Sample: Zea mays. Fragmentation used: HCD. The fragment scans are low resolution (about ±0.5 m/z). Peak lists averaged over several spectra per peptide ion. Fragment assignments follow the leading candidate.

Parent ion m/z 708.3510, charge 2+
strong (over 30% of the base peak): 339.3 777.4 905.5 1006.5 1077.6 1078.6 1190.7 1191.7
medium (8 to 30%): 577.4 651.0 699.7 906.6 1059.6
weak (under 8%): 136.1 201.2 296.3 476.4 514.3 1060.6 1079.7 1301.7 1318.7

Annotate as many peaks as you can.
ion	m/z
y5	577.4
y7	777.4
y8	905.5
y9	1006.5
y10	1077.6
y11	1190.7
y12	1318.7
b3	339.3
y10-18	1059.6
y12-17	1301.7
y12-18^2+	651.0
p-18^2+	699.7
y8 13C	906.6
y10 13C	1078.6
y11 13C	1191.7

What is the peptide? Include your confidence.
PQIATQAEMAEAR
Probability correct: 0.99
Next best: none in contention